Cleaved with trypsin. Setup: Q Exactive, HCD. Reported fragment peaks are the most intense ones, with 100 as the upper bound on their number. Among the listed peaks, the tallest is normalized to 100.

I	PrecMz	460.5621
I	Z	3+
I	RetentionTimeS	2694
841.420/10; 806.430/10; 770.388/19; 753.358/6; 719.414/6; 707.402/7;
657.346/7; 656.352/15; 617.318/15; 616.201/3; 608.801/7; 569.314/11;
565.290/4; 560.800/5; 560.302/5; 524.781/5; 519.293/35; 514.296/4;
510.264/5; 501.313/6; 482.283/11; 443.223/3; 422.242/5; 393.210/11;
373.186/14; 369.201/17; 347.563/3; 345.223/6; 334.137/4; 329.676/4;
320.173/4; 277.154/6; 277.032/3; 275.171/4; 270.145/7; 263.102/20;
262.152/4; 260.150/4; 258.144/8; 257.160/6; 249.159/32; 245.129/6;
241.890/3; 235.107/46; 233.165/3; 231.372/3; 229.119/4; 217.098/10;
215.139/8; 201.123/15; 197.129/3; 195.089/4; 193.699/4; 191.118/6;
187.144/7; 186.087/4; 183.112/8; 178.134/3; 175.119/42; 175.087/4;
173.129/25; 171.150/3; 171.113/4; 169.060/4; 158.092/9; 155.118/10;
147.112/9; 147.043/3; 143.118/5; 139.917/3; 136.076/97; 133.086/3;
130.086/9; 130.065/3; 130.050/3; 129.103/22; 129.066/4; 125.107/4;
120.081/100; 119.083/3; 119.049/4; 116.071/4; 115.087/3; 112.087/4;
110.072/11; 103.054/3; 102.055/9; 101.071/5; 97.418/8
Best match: YIDFANSSLGHR
ID confidence: 99%
Calculated mass: 1378.6630 Da
Intensity explained: 59%
Order not fixed by the main ion series: D3-F4, G10-H11
Fragment annotation:
ion	m/z
immonium H	110.07
immonium R-NH3	112.09
immonium F	120.08
immonium Y	136.08
internal LG-CO	143.12
y1-NH3+	158.09
internal LG	171.11
internal SL-CO	173.13
y1+	175.12
internal SL-H2O	183.11
internal AN	186.09
internal GH	195.09
internal SL	201.12
internal ID	229.12
internal DF-CO	235.11
a2+	249.16
internal SLG	258.14
internal DF	263.10
b2+	277.15
internal DFA	334.14
y3+	369.20
y4+	482.28
y5+	569.31
y11++	608.80
y6+	656.35
y7-NH3+	753.36
y7+	770.39
y8+	841.42